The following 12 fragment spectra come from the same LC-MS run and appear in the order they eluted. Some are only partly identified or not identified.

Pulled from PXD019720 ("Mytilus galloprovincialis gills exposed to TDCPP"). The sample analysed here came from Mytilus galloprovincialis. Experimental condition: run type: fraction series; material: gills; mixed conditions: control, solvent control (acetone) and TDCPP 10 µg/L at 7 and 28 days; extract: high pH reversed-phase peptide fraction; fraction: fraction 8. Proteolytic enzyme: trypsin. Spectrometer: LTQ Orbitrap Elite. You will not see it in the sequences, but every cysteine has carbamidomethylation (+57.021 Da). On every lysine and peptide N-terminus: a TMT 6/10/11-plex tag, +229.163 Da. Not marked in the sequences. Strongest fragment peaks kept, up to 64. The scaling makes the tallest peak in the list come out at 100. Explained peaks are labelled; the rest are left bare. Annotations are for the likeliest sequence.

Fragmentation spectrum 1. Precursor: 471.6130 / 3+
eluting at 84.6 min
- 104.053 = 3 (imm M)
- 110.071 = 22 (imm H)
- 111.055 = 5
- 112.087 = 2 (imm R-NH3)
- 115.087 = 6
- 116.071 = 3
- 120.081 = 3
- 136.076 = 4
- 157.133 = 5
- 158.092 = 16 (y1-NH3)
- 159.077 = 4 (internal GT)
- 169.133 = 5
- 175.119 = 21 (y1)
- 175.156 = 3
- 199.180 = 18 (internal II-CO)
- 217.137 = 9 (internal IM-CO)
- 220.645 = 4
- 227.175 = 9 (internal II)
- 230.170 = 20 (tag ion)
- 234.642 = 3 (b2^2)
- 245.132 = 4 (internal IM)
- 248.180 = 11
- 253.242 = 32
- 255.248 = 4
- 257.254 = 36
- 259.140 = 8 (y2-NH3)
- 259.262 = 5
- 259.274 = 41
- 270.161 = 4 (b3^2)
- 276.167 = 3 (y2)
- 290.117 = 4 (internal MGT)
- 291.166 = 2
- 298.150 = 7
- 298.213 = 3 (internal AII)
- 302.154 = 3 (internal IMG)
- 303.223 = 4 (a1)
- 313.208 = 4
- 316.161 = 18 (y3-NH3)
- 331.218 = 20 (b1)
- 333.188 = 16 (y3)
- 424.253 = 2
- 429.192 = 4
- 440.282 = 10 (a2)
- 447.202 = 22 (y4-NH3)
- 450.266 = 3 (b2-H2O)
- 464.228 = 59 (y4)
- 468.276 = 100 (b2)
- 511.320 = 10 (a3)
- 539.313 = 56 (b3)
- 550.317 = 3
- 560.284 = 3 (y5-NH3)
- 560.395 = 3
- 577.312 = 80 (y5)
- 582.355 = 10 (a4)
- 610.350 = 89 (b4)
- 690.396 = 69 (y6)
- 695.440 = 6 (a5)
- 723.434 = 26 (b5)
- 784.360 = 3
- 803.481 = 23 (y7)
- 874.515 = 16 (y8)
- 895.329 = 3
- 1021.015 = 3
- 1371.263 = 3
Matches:
1. THAAIIIMGTR (confidence 99%)
Cleavages seen: 10 of 10
Order not shown by the fragments: none

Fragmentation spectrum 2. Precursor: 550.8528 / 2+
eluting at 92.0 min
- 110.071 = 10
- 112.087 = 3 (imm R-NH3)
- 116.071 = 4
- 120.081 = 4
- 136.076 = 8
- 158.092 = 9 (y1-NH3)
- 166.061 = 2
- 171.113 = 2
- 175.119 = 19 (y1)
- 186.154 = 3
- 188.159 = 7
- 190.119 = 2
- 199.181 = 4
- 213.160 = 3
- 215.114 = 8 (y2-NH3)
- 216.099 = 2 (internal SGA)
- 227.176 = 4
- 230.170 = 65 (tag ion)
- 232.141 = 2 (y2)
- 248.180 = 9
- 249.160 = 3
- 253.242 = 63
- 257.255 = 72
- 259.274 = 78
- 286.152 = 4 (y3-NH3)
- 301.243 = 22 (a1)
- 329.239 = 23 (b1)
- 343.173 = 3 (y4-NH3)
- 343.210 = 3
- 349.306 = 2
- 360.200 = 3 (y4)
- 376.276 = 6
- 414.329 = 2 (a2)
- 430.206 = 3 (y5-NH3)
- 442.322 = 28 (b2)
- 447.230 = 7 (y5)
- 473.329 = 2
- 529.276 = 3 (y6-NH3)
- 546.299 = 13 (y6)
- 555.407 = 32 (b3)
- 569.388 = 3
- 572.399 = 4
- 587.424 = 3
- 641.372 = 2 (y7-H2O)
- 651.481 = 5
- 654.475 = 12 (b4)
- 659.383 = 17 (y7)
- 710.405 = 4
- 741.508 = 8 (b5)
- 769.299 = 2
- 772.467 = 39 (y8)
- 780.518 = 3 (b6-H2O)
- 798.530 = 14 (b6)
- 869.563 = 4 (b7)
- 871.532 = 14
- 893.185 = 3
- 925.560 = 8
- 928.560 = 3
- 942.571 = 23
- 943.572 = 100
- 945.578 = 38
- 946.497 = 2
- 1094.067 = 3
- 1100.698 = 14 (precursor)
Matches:
1. VIIVSGAGR (confidence 99%)
Cleavages seen: 8 of 8
Order not shown by the fragments: none

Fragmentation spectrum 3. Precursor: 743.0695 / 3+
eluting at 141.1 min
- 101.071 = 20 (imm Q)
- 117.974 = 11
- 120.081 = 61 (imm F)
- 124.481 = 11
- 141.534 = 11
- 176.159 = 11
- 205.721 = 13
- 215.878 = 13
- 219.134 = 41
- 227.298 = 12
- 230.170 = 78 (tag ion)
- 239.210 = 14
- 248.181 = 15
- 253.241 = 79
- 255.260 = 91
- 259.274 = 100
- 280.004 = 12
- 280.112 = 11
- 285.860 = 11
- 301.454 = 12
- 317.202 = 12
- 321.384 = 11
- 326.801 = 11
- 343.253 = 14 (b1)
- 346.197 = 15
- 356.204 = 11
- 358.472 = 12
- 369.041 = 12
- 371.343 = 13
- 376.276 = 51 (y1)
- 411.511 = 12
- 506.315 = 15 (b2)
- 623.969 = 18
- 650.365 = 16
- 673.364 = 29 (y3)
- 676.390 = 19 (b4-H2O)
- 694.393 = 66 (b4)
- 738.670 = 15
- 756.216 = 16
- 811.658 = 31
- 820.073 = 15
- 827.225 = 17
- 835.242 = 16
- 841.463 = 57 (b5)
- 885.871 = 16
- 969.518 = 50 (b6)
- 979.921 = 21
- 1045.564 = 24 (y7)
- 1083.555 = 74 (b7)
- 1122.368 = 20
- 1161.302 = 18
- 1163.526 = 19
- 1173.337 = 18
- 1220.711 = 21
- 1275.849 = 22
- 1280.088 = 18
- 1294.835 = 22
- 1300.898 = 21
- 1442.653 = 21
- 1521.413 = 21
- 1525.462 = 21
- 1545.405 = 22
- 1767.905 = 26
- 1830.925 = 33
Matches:
1. LYTSFQNVVTTACHK (confidence 99%)
Cleavages seen: 9 of 14
Order not shown by the fragments: T3-S4, V9-A12, C13-H14

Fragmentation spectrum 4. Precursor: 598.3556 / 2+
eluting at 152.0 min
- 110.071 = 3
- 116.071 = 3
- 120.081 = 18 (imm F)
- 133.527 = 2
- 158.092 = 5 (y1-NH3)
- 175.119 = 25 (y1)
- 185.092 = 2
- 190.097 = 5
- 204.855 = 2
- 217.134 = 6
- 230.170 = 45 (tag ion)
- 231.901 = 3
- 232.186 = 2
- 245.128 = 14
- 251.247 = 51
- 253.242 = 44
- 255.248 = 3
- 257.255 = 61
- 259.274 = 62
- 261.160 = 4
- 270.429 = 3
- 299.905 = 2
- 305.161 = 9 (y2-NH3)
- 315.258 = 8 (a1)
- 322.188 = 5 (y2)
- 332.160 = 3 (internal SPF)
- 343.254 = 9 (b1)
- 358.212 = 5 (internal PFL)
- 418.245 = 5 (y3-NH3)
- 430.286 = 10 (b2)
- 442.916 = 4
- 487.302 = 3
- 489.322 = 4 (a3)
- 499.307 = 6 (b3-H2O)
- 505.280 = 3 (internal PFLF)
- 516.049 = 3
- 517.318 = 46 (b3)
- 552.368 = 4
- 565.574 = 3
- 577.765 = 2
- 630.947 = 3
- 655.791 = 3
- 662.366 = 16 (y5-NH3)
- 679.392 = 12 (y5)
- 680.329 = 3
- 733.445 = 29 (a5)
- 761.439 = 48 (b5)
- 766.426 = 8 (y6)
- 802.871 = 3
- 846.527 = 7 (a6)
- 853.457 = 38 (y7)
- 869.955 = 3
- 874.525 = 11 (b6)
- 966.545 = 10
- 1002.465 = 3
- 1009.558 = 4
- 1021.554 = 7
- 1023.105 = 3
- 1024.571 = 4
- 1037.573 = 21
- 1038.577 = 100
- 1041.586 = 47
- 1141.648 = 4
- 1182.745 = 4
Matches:
1. ISSPFLFR (confidence 99%)
Cleavages seen: 6 of 7
Order not shown by the fragments: P4-F5

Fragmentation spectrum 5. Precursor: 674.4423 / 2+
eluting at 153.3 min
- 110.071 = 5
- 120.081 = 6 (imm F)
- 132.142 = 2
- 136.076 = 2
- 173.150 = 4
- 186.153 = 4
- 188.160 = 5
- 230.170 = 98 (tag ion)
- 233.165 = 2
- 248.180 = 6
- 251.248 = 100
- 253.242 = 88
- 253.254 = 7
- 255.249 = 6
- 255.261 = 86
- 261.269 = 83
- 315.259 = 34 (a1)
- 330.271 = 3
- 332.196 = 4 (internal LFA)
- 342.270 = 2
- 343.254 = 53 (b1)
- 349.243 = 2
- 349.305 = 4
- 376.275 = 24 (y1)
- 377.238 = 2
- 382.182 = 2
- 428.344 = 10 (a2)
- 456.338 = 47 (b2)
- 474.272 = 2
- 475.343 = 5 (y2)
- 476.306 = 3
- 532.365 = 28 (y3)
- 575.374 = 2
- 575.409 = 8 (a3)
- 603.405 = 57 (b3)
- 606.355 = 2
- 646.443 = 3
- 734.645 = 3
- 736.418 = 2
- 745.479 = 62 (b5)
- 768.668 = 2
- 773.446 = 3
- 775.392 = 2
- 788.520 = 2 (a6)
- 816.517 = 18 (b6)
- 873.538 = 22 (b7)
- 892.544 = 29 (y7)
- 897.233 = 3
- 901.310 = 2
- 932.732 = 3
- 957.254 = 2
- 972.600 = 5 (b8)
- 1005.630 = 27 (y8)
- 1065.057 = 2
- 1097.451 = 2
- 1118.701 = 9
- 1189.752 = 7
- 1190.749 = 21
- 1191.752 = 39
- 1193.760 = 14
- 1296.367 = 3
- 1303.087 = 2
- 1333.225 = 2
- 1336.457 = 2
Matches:
1. LLFAAAGVK (confidence 99%)
Cleavages seen: 7 of 8
Order not shown by the fragments: none

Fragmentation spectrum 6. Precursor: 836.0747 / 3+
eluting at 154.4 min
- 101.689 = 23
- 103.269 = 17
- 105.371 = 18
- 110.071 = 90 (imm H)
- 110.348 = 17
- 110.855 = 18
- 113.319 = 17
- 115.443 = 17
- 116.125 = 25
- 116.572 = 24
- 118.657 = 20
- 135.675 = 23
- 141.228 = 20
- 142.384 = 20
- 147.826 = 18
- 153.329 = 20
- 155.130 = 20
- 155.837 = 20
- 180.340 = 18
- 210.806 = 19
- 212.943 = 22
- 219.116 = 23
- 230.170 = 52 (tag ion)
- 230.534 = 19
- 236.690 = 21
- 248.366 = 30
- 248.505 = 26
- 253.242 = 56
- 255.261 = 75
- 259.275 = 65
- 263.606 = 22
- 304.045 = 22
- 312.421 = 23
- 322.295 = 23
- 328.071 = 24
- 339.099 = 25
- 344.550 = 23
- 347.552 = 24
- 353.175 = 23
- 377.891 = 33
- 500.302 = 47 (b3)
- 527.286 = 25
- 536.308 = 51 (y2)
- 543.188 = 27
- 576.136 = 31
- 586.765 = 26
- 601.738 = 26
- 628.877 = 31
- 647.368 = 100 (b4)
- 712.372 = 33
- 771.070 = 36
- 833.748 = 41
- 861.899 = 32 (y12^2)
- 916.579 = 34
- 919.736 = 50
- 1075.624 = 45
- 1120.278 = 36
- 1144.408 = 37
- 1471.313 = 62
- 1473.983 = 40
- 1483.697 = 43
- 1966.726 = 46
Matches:
1. QAAFHAMAEFYQSCVCK (confidence 90%)
Cleavages seen: 4 of 16
Order not shown by the fragments: Q1-A3, A6-V15, C16-K17

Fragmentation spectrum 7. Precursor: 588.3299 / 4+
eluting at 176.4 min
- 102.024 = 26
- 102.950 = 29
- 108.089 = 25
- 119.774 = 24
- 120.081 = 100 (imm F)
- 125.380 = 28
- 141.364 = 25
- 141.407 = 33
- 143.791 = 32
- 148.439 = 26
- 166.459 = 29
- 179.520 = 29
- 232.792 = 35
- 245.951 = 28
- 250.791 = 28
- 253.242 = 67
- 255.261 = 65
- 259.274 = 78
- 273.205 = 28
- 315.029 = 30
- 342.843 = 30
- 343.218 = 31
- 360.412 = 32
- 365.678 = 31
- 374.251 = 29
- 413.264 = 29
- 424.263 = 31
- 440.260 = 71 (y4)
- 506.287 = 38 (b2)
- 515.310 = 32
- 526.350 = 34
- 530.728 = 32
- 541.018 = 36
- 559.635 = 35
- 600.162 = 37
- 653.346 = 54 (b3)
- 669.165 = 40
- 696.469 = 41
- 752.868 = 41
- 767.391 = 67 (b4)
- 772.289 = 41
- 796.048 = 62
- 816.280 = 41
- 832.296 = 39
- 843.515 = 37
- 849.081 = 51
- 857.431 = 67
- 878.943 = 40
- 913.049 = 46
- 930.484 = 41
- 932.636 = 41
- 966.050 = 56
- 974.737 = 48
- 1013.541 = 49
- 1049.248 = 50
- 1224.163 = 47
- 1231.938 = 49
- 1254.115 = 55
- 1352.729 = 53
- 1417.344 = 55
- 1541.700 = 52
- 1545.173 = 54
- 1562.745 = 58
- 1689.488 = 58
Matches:
1. EFFNFLPLSNKDPAPR (confidence 90%)
Cleavages seen: 4 of 15
Order not shown by the fragments: E1-F2, F5-D12, P13-R16

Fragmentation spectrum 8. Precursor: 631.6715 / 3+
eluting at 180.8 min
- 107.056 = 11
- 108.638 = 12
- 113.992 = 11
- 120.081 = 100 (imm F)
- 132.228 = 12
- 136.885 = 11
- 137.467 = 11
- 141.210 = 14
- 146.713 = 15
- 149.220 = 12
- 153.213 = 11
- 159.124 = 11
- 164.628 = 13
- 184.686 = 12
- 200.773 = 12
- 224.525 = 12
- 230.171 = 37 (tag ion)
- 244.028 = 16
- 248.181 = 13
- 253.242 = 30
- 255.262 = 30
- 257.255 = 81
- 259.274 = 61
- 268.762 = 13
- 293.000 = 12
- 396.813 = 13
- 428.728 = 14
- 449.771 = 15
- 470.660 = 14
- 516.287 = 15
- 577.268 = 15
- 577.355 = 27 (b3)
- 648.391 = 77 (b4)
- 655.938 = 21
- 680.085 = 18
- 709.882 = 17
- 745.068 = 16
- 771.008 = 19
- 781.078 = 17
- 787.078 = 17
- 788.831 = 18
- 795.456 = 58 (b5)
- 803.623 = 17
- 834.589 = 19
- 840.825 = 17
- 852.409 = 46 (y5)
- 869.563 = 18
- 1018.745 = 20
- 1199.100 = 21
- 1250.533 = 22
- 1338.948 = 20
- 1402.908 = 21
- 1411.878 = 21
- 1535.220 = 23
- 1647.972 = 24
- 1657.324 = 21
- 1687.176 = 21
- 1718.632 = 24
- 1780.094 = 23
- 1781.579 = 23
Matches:
1. ALYAFFVSCDNK (confidence 90%)
Cleavages seen: 4 of 11
Order not shown by the fragments: A1-Y3, F6-V7, S8-K12

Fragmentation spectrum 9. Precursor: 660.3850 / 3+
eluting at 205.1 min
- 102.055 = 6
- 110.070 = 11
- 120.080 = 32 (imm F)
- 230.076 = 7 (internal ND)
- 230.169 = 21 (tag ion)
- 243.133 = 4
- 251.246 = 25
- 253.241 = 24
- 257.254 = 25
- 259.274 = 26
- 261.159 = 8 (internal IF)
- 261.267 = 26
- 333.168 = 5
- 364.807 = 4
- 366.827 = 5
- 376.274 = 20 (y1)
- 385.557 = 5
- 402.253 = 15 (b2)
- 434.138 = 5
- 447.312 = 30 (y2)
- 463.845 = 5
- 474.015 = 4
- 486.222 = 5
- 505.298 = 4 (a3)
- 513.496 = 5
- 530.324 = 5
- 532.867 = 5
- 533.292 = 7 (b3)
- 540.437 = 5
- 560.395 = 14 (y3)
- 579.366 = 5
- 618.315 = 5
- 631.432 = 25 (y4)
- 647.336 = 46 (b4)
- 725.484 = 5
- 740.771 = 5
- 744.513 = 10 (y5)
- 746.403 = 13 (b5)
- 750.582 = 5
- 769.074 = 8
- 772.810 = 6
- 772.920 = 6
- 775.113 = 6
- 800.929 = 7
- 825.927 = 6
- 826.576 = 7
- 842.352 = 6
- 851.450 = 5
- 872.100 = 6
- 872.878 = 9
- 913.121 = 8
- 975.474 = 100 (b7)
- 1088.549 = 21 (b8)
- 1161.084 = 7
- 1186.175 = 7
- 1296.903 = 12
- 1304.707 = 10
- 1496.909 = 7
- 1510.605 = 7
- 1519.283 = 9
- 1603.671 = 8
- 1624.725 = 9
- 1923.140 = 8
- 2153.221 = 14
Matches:
1. TAMNVNDIFLAIAK (confidence 99%)
Cleavages seen: 11 of 13
Order not shown by the fragments: T1-A2, N6-D7

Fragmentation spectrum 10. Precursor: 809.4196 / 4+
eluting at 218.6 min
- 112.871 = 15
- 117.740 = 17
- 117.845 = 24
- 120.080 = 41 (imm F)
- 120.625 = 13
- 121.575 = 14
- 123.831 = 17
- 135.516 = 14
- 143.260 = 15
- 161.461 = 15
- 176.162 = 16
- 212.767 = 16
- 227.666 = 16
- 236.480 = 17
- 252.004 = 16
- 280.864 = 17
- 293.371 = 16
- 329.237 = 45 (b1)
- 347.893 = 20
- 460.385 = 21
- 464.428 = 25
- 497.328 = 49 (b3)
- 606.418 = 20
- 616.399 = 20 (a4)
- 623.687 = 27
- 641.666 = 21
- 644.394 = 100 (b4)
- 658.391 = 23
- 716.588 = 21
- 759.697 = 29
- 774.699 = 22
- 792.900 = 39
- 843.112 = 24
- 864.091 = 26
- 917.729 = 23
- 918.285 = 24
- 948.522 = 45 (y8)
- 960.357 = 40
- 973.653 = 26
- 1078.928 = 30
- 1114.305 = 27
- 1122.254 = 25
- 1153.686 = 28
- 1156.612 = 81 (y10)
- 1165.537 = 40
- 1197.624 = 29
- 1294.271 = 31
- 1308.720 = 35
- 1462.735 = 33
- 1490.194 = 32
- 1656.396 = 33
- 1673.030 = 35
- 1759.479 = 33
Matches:
1. VPAFVTAGGDCIFESNAIAHFLGNTQLR (confidence 60%)
2. something else (confidence 40%)

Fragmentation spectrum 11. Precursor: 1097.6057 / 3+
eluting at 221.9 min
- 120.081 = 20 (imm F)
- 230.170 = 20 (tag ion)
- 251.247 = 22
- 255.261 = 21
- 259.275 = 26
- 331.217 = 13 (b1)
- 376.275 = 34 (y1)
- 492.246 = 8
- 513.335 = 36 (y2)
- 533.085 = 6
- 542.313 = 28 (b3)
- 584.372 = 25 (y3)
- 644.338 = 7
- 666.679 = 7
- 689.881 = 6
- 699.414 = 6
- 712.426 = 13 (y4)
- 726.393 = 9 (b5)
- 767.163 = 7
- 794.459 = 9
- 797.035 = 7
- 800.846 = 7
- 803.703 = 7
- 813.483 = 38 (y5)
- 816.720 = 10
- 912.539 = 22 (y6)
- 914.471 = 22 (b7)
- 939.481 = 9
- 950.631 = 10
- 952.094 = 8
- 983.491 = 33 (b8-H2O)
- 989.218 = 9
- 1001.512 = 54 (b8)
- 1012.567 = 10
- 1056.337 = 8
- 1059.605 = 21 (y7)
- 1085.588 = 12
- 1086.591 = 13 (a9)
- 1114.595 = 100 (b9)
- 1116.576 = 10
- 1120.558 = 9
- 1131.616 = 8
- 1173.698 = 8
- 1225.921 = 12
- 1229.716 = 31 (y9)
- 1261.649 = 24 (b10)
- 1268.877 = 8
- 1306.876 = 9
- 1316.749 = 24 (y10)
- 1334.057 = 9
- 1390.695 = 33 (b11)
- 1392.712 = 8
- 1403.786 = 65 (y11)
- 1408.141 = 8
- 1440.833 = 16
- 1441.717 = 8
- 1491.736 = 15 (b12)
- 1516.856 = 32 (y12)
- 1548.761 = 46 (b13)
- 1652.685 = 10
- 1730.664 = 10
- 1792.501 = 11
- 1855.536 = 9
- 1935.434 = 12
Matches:
1. TPNPSSTSLFETGLLISSGLFVTQAHK (confidence 99%)
Cleavages seen: 21 of 26
Order not shown by the fragments: P2-N3, P4-S5, S6-T7, G19-L20

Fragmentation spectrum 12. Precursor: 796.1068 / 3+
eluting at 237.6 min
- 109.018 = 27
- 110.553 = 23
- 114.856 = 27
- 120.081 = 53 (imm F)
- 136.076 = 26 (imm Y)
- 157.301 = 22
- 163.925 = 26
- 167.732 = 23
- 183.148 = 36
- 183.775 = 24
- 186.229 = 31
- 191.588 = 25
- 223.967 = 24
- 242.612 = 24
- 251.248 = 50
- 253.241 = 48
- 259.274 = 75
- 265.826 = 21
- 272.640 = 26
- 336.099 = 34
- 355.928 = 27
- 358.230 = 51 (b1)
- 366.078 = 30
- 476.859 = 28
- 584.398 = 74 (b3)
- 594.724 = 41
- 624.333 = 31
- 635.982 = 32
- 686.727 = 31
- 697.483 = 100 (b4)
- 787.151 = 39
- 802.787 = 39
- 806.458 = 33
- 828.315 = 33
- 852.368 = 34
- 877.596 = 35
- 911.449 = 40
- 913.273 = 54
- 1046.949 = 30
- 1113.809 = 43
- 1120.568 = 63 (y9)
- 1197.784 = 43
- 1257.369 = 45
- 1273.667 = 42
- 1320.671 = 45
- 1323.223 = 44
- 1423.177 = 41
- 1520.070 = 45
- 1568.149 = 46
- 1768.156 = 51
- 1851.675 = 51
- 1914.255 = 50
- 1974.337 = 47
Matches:
1. QILLYSATFPLTVEQFMR (confidence 60%)
2. something else (confidence 40%)